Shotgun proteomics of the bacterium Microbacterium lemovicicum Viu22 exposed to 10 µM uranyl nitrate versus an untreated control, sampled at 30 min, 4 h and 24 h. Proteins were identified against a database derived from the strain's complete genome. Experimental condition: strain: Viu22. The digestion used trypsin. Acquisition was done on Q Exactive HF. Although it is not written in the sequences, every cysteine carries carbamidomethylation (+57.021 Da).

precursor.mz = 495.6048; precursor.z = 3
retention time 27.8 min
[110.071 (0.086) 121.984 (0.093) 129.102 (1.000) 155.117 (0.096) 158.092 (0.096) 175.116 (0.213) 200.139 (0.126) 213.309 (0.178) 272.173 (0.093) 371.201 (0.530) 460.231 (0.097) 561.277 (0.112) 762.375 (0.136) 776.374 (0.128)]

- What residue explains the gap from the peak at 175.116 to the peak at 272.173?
  Difference 97.057, in line with proline (P) (residue mass 97.053).

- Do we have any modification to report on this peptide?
  No modifications to list.

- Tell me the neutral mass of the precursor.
  Take the m/z, subtract 1.00728, multiply what remains by 3, and you get 1483.793 Da.

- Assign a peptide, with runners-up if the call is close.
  {"RVDPLKSQTGMPR": "99%"}

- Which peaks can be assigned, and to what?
  158.092	y1-NH3
175.116	y1
272.173	y2
371.201	b3
460.231	y4
561.277	y5
776.374	y7

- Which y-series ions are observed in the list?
  y1, y2, y4, y5 and y7.

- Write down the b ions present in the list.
  b3.